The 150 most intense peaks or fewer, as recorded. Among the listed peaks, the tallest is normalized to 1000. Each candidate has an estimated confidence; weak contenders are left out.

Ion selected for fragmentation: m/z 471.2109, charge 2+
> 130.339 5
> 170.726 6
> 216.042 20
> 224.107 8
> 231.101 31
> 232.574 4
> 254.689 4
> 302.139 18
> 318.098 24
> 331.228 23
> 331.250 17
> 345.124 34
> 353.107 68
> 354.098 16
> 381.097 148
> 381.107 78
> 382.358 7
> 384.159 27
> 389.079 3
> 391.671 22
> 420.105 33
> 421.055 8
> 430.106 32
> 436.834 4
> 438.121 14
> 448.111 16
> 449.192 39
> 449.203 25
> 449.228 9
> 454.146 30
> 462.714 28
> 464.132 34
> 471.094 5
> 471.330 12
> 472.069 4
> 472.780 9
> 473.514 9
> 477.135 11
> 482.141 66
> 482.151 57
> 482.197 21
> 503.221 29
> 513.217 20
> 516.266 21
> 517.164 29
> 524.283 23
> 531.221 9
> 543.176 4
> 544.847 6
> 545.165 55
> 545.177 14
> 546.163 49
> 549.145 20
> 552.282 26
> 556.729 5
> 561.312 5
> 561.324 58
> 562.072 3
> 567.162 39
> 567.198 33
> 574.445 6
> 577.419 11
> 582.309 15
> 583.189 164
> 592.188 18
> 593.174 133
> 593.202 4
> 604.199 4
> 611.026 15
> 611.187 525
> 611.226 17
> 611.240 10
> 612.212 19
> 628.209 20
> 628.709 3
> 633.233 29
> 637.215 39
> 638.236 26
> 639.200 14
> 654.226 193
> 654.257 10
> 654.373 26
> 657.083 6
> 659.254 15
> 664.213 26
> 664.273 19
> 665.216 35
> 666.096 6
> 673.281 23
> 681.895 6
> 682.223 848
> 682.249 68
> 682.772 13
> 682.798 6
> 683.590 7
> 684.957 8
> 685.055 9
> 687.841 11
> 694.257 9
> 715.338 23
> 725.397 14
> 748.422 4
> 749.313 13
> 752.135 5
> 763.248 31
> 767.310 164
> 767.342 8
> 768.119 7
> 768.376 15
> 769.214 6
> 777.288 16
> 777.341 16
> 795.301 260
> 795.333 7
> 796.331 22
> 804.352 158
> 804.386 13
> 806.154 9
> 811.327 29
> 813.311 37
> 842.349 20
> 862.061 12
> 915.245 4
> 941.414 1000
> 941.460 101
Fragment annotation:
mz,ion
331.228,y3
561.324,y5
804.352,y6
381.097,b2
482.141,b3
611.187,b4
682.223,b5
795.301,b6
464.132,b3-H2O
593.174,b4-H2O
664.213,b5-H2O
777.288,b6-H2O
353.107,a2
454.146,a3
583.189,a4
654.226,a5
767.310,a6
941.414,precursor
545.165,int Y[Phospho]TEA
216.042,imm Y(ph)
Sequences that fit:
- HY[Phospho]TEAIK, very high, 99%
Modified residues: phosphorylation on Y2; Theoretical neutral mass: 940.4055 Da; Precursor error: +1.8 ppm; Explained intensity: 68%; Bond coverage: 6 of 6; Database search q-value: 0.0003; Source protein: Stress-induced-phosphoprotein 1 (STIP1, P31948); Taxon: Homo sapiens

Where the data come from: Species: Homo sapiens. Conditions of this sample: strain: HEK293T; material: cell lysate; extract: TiO2 phosphopeptide enrichment. Enzyme: trypsin.